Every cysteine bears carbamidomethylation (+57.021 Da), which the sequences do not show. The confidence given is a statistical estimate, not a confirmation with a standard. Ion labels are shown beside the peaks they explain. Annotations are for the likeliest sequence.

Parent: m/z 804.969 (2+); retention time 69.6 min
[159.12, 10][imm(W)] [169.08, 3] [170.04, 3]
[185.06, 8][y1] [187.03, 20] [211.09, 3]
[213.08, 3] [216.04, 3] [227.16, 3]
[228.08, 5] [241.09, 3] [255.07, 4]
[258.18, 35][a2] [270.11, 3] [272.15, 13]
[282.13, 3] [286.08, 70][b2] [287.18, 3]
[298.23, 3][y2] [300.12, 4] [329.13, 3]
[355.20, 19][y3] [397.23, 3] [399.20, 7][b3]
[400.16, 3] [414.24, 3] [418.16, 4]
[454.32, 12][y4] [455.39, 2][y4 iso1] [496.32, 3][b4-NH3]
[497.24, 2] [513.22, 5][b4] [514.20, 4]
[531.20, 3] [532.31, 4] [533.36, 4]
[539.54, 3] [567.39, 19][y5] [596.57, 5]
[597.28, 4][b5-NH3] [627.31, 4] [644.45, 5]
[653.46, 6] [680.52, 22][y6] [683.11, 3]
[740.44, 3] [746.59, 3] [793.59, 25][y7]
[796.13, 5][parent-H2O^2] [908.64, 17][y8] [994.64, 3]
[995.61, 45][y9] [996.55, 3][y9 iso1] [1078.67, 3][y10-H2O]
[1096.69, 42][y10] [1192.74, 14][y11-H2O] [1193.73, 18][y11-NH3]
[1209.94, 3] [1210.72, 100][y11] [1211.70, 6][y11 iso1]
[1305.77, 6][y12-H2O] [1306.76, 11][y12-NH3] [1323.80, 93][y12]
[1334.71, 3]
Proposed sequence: VWINTSDIILVGLR[Label:13C(6)15N(4)]
ID confidence: firm, 98%
Competing matches: nothing close
PTMs: a heavy SILAC label on R14
Elemental formula: C68[13C]6H123N15[15N]4O20
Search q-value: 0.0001
Measured neutral mass: 1607.923 Da

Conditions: Sample organism: Homo sapiens. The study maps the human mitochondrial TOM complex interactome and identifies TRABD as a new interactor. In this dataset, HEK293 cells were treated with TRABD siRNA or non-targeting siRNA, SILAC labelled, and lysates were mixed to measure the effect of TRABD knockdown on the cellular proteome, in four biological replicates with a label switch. Conditions of this sample: strain: HEK293 Flp-In T-REx; material: whole cell lysate; medium: SILAC DMEM high glucose with 10% dialyzed FBS; time: 72 h after siRNA transfection; silac mix: TRABD siRNA versus non-targeting siRNA. Digestion protease: trypsin. Which instrument and fragmentation? Orbitrap Ascend and HCD. Expect fragment mass errors of up to 0.5 m/z.